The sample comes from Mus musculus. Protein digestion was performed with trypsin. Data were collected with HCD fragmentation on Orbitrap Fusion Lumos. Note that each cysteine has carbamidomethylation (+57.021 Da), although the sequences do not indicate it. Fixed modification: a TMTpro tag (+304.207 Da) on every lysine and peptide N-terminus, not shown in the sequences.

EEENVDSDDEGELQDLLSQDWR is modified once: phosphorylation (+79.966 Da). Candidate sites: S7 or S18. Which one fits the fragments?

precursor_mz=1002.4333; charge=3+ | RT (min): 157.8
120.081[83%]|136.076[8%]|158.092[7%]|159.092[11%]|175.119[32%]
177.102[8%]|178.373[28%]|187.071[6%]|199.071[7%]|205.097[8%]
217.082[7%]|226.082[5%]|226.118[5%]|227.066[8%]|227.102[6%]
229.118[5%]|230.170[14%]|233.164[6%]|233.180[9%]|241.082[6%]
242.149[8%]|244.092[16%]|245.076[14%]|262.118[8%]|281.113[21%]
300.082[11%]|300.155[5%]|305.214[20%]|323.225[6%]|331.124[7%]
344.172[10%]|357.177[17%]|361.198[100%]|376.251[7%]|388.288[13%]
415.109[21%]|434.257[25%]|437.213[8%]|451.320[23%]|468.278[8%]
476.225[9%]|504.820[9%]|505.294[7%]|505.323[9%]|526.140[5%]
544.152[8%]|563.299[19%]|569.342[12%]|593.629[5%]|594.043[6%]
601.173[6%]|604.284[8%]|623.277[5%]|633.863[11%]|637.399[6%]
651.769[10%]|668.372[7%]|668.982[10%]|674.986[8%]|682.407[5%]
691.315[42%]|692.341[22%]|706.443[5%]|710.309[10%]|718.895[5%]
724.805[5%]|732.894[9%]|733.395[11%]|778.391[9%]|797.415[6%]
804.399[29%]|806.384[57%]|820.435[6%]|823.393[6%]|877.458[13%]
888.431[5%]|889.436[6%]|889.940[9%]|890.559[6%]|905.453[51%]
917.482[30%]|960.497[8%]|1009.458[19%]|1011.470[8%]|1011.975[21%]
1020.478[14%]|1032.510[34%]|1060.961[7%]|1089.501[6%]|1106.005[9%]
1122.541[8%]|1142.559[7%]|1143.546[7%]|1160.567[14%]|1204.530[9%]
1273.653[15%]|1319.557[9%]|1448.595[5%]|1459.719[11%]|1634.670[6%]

Take y5 at 691.315, y7 at 917.482 and y8 at 1032.510: this evidence fits S7 and not S18. S7 is the modified position, so the peptide reads EEENVDS(+79.97)DDEGELQDLLSQDWR.

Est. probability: 0.99
Peak identities: y2 at 361.198; b4 at 806.384; b5 at 905.453; y5 at 691.315; y8 at 1032.510; y1 at 175.119; y7 at 917.482; y6 at 804.399; b1 at 434.257; b3 at 692.341; intact tag at 305.214; b2 at 563.299; int LQD at 357.177; int EN at 244.092; y10 at 1273.653; y9 at 1160.567; int DE at 245.076; b6 at 1020.478; a5 at 877.458; W immonium at 159.092; y12 at 1459.719; y2-NH3 at 344.172; b8-H3PO4 at 1204.530; y3 at 476.225; b9-H3PO4 at 1319.557; a4 at 778.391; y4 at 604.284; int LQ at 242.149; int DE-H2O at 227.066; y9-H2O at 1142.559; int SQD at 331.124; y9-NH3 at 1143.546; int DE-CO at 217.082; y1-NH3 at 158.092; b7-H3PO4 at 1089.501; int EG at 187.071; b12-H3PO4 at 1634.670; b5-NH3 at 888.431; b10-H3PO4 at 1448.595; int DL at 229.118; int EN-H2O at 226.082; int GEL at 300.155